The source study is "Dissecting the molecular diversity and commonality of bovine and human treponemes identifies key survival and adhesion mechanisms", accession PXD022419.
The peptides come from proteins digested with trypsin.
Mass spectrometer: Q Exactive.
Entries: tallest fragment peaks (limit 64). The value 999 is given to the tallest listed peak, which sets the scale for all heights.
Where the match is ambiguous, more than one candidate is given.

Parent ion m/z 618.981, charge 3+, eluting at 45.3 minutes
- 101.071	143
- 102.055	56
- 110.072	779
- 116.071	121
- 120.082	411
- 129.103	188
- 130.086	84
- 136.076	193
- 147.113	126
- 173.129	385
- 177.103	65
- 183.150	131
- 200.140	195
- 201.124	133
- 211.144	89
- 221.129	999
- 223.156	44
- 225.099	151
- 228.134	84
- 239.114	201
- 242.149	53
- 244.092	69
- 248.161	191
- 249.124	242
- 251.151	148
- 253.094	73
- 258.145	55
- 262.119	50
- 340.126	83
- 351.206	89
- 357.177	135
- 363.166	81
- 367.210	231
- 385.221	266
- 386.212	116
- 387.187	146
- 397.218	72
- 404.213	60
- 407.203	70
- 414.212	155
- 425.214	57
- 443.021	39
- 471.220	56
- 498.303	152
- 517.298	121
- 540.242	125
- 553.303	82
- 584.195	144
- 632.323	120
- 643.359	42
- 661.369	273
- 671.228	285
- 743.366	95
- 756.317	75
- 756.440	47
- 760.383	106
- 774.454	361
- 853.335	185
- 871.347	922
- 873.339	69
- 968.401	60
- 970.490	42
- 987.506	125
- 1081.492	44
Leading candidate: SLSHDSEDPLLYLHTK - 99%
Molecular formula: C82H127N21O28
Matched intensity: 60%
Cleavages seen: 12 of 15
Protein: Chaperone protein HtpG (htpG, A0AAE6M825)
Residues: 264-279
Precursor neutral mass: 1853.921 Da
Order taken from the database: S1-L2, S3-H4, S6-E7
Fragment ions: 871.347 b8+, 110.072 Imm-H, 173.129 a2+, 774.454 y6+, 661.369 y5+, 385.221 y3+, 367.210 y3-H2O+, 239.114 internal-HT, 136.076 Imm-Y, 248.161 y2+, 129.103 y1-H2O+, 853.335 b8-H2O+, 414.212 internal-YLH, 498.303 y4+, 225.099 internal-SH, 251.151 internal-LH, 201.124 b2+, 183.150 internal-PL-CO, 147.113 y1+, 540.242 b5+, 116.071 y2-NH3++, 211.144 internal-PL, 130.086 y1-NH3+, 340.126 internal-SHD, 756.317 b7+, 253.094 internal-HD, 397.218 a4+, 407.203 b4-H2O+, 968.401 b9+, 425.214 b4+, 102.055 Imm-E, 756.440 y6-H2O+, 1081.492 b10+, 223.156 internal-LH-CO, 643.359 y5-H2O+